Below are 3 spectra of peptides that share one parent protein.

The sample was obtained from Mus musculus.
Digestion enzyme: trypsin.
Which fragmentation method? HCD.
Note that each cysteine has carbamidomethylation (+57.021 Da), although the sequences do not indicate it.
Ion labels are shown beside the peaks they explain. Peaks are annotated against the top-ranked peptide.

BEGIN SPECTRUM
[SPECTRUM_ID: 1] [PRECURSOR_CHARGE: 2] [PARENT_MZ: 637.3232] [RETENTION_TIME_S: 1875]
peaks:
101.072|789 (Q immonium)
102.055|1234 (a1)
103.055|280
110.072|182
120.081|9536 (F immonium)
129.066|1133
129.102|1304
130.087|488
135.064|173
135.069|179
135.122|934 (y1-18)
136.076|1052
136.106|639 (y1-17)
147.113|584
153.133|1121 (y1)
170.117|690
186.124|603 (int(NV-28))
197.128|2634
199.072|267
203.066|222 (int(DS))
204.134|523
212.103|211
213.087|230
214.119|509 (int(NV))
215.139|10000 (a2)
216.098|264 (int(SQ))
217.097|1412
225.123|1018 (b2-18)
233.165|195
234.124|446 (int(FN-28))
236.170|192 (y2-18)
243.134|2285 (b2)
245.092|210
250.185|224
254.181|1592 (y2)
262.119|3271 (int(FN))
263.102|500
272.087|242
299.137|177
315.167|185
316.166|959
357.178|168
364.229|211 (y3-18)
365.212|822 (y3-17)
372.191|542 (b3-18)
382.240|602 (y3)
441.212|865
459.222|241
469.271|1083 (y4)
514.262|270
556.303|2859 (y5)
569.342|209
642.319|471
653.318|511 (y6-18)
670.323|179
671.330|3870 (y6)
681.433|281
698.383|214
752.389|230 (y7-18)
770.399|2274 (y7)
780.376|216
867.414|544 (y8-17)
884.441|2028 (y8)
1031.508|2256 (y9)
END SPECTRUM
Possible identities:
  EIFNVDSSQTK[+6.0201] (99%)

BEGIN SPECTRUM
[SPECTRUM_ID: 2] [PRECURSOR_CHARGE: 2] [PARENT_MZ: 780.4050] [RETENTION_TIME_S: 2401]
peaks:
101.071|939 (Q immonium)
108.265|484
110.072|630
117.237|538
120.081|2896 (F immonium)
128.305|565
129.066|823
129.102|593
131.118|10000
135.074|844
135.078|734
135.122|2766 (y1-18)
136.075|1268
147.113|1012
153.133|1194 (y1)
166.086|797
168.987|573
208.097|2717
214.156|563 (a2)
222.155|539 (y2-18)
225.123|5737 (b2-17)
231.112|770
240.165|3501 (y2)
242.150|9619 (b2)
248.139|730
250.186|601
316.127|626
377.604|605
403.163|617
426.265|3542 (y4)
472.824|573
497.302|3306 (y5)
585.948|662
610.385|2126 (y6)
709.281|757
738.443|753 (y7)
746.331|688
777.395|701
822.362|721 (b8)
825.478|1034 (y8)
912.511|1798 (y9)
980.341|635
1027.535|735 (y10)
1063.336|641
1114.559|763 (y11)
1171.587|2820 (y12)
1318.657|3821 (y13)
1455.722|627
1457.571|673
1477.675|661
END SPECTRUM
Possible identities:
  IQFGSDSSQLASVSK[+6.0201] (99%)

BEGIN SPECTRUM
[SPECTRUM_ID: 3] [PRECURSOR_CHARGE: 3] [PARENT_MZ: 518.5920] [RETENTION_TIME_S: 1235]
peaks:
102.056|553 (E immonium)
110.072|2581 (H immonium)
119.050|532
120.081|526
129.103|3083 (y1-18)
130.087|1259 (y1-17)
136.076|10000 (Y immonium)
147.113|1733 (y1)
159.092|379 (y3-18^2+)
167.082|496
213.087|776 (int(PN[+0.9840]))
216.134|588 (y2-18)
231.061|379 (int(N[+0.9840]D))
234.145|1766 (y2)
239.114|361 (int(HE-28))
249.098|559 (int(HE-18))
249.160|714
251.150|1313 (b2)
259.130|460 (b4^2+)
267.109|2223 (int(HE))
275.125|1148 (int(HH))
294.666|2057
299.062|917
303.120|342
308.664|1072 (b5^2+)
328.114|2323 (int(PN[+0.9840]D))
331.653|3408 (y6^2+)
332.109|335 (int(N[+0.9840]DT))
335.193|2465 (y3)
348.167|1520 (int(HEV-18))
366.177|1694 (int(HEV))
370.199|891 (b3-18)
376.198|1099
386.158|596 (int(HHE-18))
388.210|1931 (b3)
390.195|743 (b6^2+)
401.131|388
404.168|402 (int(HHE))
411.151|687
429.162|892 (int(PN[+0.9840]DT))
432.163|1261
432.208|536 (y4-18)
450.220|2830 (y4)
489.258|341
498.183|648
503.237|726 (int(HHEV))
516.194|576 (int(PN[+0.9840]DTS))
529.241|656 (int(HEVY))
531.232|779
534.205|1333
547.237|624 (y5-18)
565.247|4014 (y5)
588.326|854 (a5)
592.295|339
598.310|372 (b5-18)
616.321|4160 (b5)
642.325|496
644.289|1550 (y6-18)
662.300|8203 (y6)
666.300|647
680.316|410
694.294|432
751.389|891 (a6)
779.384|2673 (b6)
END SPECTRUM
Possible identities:
  LHHEVYLPN[+0.9840]DTSK (99%)

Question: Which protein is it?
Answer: Unconventional myosin-VIIb (Myo7b, Q99MZ6).